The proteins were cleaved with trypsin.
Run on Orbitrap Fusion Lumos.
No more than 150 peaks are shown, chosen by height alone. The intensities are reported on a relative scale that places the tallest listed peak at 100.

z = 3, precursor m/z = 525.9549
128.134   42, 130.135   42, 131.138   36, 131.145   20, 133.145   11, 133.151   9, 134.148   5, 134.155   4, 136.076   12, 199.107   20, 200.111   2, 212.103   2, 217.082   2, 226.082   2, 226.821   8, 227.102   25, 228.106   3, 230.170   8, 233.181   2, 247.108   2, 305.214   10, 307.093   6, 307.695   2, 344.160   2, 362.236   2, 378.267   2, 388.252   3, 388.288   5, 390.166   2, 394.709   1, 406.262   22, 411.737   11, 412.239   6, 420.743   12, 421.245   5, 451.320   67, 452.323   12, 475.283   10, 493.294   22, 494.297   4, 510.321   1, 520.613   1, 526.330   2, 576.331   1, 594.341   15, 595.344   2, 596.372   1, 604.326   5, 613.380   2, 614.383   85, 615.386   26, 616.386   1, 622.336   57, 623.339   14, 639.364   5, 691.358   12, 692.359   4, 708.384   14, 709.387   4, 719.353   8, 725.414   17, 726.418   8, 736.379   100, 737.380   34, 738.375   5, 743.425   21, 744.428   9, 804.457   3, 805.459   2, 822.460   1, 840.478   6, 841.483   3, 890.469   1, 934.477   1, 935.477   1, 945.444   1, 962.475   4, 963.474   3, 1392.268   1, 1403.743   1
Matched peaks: y1 +K(tmtpro) 451.320, y2 +Y 614.383, y2++ 307.695, y3 +E 743.425, y4 +P 840.478, y4++ 420.743, b1 +(tmtpro)-T 406.262, b2 +S 493.294, b3 +E 622.336, b4 +N 736.379, b6 +PE 962.475, y2-H2O 596.372, y3-H2O 725.414, y4-H2O 822.460, y4-H2O++ 411.737, b2-H2O 475.283, b3-H2O 604.326, b4-NH3 719.353, b6-NH3 945.444, a1 378.267, a3 594.341, a4 708.384, a6 934.477, int. PE-CO 199.107, int. NP 212.103, int. SE 217.082, int. PE 227.102, int. PEY 390.166, immonium Y 136.076, cleaved tag 305.214, reporter 128.134, reporter 130.135, reporter 131.138, reporter 131.145, reporter 133.145, reporter 133.151, reporter 134.148, reporter 134.155, int. PE-CO iso1 200.111, int. PE iso1 228.106, y4-H2O++ iso1 412.239, y4++ iso1 421.245, y1 iso1 452.323, b2 iso1 494.297, a3 iso1 595.344, y2 iso1 615.386, y2 iso2 616.386, b3 iso1 623.339, a4 iso1 709.387, y3-H2O iso1 726.418, b4 iso1 737.380, y3 iso1 744.428, y4 iso1 841.483, a6 iso1 935.477, b6 iso1 963.474
Best match: (tmtpro)-TSENPEYK(tmtpro) - 99%
Calculated monoisotopic mass: 1574.8437 Da
Explained intensity: 92%
Precursor neutral mass: 1574.843 Da
Order not shown by the fragments: none